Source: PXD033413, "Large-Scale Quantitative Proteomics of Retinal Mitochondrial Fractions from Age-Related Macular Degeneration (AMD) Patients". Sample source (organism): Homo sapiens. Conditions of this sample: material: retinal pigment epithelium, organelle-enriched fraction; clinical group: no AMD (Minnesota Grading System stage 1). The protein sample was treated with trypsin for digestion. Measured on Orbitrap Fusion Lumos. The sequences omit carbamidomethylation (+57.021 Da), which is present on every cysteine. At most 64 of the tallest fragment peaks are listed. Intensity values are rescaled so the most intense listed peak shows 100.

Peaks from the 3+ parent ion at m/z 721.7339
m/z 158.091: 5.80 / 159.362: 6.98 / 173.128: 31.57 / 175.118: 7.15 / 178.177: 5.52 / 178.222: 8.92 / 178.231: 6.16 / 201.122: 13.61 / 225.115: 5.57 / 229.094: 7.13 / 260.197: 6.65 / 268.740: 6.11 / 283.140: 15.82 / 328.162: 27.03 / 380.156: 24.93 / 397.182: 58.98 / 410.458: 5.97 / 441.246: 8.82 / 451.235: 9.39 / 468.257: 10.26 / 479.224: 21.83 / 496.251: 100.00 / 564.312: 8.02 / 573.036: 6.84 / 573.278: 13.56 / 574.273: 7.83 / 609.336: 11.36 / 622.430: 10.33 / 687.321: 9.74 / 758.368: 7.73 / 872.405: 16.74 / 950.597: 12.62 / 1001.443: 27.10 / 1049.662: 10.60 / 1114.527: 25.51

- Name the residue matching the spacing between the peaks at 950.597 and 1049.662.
  Here the gap is 99.065, a match for valine (V) with its residue mass of 99.068.

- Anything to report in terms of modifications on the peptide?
  No modifications to list.

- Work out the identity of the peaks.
  y1: 175.118
y4: 573.278
y5: 687.321
y6: 758.368
y7: 872.405
y8: 1001.443
y9: 1114.527
b6: 622.430
b9: 950.597
b10: 1049.662
y1-NH3: 158.091
int ANP: 283.140
int NANP: 397.182

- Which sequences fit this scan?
  KPLVALVQTVIENANPWDR - 99%